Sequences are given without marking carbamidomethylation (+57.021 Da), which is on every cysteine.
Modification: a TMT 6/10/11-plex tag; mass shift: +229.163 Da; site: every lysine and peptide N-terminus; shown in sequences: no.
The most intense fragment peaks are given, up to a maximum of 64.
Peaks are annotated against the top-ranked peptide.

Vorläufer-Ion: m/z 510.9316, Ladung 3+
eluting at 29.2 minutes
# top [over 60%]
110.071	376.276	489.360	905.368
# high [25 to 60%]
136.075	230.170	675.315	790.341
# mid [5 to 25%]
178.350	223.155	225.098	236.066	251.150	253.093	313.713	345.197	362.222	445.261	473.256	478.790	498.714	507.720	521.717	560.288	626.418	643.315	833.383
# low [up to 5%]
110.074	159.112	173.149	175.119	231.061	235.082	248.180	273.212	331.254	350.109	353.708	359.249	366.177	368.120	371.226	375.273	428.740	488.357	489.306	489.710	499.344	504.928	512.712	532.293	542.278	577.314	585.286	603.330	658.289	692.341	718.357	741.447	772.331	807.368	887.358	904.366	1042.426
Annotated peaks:
* 376.276 = y1
* 489.360 = y2
* 626.418 = y3
* 313.713 = y3++
* 741.447 = y4
* 371.226 = y4++
* 428.740 = y5++
* 345.197 = b1
* 473.256 = b2
* 560.288 = b3
* 675.315 = b4
* 790.341 = b5
* 905.368 = b6
* 1042.426 = b7
* 521.717 = b7++
* 359.249 = y1-NH3
* 362.222 = y4-H2O++
* 585.286 = y8-NH3++
* 542.278 = b3-H2O
* 658.289 = b4-NH3
* 772.331 = b5-H2O
* 887.358 = b6-H2O
* 512.712 = b7-H2O++
* 445.261 = a2
* 532.293 = a3
* 504.928 = prec-H2O+++
* 223.155 = internal-HL-CO
* 225.098 = internal-DH-CO
* 231.061 = internal-DD
* 251.150 = internal-HL
* 253.093 = internal-DH
* 366.177 = internal-DHL
* 368.120 = internal-DDH
* 110.071 = imm H
* 230.170 = intact tag
Leading candidate: DQSDDDHLK - high
Molecular formula: C58[13C]8H105N15[15N]2O24; Bond coverage: 8 of 8; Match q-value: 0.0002; Measured neutral mass: 1529.773 Da

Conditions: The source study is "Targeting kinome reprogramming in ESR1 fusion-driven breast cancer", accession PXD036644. Organisms in this study: Homo sapiens and Mus musculus. The protease used was trypsin. Setup: LTQ Orbitrap, HCD.